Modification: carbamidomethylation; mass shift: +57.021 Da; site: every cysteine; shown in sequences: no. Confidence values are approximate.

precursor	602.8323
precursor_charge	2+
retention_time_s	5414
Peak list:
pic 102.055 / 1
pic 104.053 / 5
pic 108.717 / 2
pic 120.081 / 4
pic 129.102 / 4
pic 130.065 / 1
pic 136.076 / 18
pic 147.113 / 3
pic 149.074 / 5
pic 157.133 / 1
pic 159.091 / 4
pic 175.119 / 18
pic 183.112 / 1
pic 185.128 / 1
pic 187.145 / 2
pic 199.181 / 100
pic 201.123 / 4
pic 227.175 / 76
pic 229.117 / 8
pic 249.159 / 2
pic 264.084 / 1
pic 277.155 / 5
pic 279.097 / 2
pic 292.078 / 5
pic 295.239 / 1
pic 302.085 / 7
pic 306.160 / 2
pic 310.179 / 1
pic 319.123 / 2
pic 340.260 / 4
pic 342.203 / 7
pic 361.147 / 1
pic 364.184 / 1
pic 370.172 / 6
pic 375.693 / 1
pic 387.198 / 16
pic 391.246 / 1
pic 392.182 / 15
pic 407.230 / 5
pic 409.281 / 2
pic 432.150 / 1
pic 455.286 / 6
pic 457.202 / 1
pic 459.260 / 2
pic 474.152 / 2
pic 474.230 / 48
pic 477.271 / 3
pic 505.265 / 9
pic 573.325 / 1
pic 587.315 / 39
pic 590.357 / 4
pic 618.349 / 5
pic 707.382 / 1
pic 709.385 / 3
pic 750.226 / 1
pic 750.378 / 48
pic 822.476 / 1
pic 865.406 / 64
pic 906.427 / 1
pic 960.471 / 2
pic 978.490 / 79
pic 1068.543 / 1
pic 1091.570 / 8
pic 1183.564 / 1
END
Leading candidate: LLLDYLSPDR 99%
PTMs: none
Theoretical neutral mass: 1203.6499 Da
Share of listed intensity explained: 88%
Backbone bonds with an ion: 8 of 9
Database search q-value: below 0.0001
Precursor neutral mass: 1203.650 Da
Order not shown by the fragments: P8-D9
Identified fragments:
a2 199.181
y8 978.490
b2 227.175
y7 865.406
y6 750.378
y4 474.230
y5 587.315
y1 175.119
immonium Y 136.076
y3 387.198
int LDY 392.182
int LLDY 505.265
int LD 229.117
y9 1091.570
int LLD 342.203
b4 455.286
y3-NH3 370.172
int YL 277.155
b5 618.349
int LS 201.123
b3 340.260
a5 590.357
int YL-CO 249.159
int DY 279.097
y8-H2O 960.471
int LS-H2O 183.112
y6++ 375.693
int YLS 364.184
y4-NH3 457.202

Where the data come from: Source organism: Arabidopsis thaliana. Recorded for this sample: strain: Columbia-0; genotype: wild type. Proteolysis: trypsin. The fragmentation method was HCD, and the measurements were made on Q Exactive HF.